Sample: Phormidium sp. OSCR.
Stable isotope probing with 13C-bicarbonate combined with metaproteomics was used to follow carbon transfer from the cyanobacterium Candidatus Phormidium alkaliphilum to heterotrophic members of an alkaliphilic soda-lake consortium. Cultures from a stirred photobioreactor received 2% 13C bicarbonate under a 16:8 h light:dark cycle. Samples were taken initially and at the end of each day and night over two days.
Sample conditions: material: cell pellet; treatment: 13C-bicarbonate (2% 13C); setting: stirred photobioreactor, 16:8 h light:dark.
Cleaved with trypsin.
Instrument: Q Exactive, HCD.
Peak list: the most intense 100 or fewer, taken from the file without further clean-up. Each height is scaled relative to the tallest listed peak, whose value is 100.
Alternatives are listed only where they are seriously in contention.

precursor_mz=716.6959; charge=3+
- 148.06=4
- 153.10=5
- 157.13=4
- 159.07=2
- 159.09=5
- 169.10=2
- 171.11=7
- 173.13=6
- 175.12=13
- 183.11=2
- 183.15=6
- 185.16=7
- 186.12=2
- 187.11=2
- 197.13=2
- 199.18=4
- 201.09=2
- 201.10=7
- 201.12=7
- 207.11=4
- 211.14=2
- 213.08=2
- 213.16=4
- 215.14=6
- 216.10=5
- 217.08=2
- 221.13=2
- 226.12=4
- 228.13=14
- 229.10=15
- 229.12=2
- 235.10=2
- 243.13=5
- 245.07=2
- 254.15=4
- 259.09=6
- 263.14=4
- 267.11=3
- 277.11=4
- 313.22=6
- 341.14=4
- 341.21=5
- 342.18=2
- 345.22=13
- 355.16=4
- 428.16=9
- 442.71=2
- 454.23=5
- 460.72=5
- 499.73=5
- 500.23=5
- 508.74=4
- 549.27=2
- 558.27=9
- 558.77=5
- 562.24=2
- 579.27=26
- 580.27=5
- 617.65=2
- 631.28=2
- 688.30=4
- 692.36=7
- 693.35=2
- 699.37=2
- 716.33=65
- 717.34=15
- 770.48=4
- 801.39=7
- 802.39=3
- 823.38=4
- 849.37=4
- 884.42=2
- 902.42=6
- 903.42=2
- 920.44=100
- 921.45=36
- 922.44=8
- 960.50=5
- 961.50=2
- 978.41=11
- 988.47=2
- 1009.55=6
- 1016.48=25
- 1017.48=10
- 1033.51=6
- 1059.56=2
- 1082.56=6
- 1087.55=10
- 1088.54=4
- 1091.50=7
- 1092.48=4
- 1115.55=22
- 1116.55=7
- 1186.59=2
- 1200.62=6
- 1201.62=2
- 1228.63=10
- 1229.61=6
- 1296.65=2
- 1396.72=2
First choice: VRDEMGLTNVIPMIPFC(+57.02)R
Conf.: 0.99
Close rivals: none in contention
Mods: carbamidomethylation on C17
Elemental formula: C93H154N26O26S3
Error: -1.4 ppm
Share of listed intensity explained: 59%
Bond coverage: 11 of 17
From protein: Phosphoenolpyruvate synthase (Osc7112_4473, K9VLE5)
Protein positions: 651-668
Observed mass: 2147.066 Da
Fragment assignments:
171.11 → GL internal
175.12 → y1
183.15 → IP-CO internal
185.16 → VI-CO internal
197.13 → LT-H2O internal
201.10 → PM-CO internal
211.14 → IP internal
213.16 → VI internal
215.14 → LT internal
216.10 → TN internal
217.08 → DE-CO internal
229.10 → PM internal
245.07 → DE internal
442.71 → b8-H2O^2
460.72 → y7^2
499.73 → b9-H2O^2
500.23 → b9-NH3^2
508.74 → b9^2
549.27 → b10-H2O^2
558.27 → b10^2
558.77 → b10^2+i
562.24 → y4-NH3
579.27 → y4
580.27 → y4+i
631.28 → b5
688.30 → b6
692.36 → y5
801.39 → b7
802.39 → b7+i
823.38 → y6
884.42 → b8-H2O
902.42 → b8
903.42 → y7-NH3
920.44 → y7
921.45 → y7+i
922.44 → y7+2i
988.47 → a9
1016.48 → b9
1017.48 → b9+i
1033.51 → y8
1087.55 → a10
1115.55 → b10
1116.55 → b10+i
1228.63 → b11
1229.61 → y10-NH3